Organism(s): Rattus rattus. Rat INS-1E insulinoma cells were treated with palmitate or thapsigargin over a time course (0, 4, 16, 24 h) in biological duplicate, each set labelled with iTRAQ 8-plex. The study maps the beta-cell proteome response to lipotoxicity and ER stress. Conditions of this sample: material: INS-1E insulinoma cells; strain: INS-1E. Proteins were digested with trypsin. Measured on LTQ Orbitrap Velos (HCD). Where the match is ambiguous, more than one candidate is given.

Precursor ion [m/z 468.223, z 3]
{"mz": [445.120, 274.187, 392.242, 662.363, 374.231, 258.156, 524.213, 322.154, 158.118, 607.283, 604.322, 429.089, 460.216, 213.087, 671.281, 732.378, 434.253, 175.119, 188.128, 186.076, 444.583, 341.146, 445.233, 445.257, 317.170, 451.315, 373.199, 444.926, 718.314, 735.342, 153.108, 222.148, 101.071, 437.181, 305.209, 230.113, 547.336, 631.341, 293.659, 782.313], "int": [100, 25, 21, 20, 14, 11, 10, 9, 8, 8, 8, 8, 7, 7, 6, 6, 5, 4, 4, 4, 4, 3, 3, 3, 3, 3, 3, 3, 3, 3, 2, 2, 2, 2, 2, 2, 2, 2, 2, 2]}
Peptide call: [iTRAQ8plex]-SPDQFSDM[Oxidation]R
Match probability: 99%
Backbone bonds with an ion: 7 of 8
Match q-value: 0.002
Measured neutral mass: 1401.647 Da
Identified fragments: 392.24 (b1), 258.16 (y2-CH4SO), 524.21 (y4), 322.15 (y2), 607.28 (y5-CH4SO), 604.32 (b3), 460.22 (y4-CH4SO), 671.28 (y5), 732.38 (b4), 175.12 (y1), 341.15 (int PDQ), 735.34 (y6-CH4SO), 101.07 (imm. Q), 437.18 (y3), 305.21 (whole tag), 782.31 (y6-NH3)